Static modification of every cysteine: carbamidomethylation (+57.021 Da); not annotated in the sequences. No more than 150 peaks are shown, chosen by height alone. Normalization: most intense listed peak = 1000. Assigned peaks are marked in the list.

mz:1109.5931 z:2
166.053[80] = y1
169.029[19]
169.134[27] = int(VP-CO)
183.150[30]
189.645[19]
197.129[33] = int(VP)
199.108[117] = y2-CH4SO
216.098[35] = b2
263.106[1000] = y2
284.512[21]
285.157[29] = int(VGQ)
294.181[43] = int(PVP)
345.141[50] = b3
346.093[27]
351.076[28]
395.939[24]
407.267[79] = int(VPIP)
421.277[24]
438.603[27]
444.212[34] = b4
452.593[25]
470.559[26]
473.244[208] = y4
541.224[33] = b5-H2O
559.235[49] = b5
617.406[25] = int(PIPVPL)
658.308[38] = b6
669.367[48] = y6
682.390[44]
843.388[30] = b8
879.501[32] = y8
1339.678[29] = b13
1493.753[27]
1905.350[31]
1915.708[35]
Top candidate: TNEVDVGQIGINVPIPVPLPM(ox) (confidence 0.99)
Modifications: oxidation on M21
Calculated mass: 2217.1715 Da
Error: +0.1 ppm
Explained intensity: 83%
Backbone bonds with an ion: 11 of 20
From protein: Probable methylmalonate-semialdehyde/malonate-semialdehyde dehydrogenase [acylating], mitochondrial (alh-8, P52713)
Position in protein: 451-471
Species: Caenorhabditis elegans
Cleavage: one end was not made by the enzyme
Order not fixed by the main ion series: T1-N2, G7-Q8, I9-V13, P14-I15, P16-V17, P18-L19

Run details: The sample is from Caenorhabditis elegans. Recorded for this sample: strain: syp-4::ha(ie29); gfp::cosa-1(meIs8); genotype: HA-tagged SYP-4, GFP-tagged COSA-1; material: meiotic nuclei from germline; time: young adult (48 hours after L1); medium: peptone-enriched nematode growth medium with E. coli OP50; treatment: bait: anti-HA antibody (SYP-4::HA); extract: anti-HA immunoprecipitation, in-gel digestion. Cleavage enzyme: chymotrypsin.